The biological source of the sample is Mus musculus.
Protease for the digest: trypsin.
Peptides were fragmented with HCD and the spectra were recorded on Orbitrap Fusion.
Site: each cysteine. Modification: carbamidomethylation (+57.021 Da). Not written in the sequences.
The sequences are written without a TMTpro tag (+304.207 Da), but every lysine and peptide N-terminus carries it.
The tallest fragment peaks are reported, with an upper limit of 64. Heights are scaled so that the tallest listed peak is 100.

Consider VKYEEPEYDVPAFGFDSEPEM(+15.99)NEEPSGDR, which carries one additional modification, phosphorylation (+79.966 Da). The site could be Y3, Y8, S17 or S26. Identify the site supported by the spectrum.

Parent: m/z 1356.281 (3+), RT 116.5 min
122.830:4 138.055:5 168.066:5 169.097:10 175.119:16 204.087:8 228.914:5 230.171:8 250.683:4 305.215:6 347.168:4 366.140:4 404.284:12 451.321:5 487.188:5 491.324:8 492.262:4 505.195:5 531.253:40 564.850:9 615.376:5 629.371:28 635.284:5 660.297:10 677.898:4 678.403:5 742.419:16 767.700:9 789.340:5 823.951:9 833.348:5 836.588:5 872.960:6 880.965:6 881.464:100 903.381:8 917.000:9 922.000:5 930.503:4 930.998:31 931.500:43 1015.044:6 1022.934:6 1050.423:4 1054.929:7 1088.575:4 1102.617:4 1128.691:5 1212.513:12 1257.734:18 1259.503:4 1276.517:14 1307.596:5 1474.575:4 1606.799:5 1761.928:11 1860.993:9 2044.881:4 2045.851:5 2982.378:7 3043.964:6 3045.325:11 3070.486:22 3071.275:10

For b(9)^2 at 881.464, b(10)^2 at 930.998 and b(9) at 1761.928, S17 gives a match and placement on Y8 gives none. The signal assigned to y(5) at 531.253, y(6) at 660.297 and y(11) at 1276.517 is compatible with S17 and not with S26. With the modification on S17 there is a fit to b(5)^2 at 629.371, b(9)^2 at 881.464 and b(10)^2 at 930.998; with it on Y3 there is not. The location is S17: VKYEEPEYDVPAFGFDS(+79.97)EPEM(+15.99)NEEPSGDR.

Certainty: 99%
What each peak is:
int. PA: 169.097
y(1): 175.119
tag ion: 305.215
y(3): 347.168
b(1): 404.284
b(3)-H2O^2: 491.324
int. PEYD: 505.195
y(5): 531.253
b(4)^2: 564.850
b(5)^2: 629.371
int. PAFGFD: 635.284
y(6): 660.297
b(6)^2: 677.898
b(6)^2+i: 678.403
b(7)^2: 742.419
y(7): 789.340
b(8)^2: 823.951
b(2): 836.588
b(9)^2: 881.464
y(8): 903.381
b(10)-H2O^2: 922.000
b(10)^2: 930.998
b(10)^2+i: 931.500
b(12)^2: 1015.044
y(9): 1050.423
y(19)-H3PO4^2: 1054.929
b(13)^2: 1088.575
b(4): 1128.691
y(11)-CH4SO: 1212.513
b(5): 1257.734
y(11): 1276.517
y(13)-H3PO4: 1474.575
b(9): 1761.928
b(10): 1860.993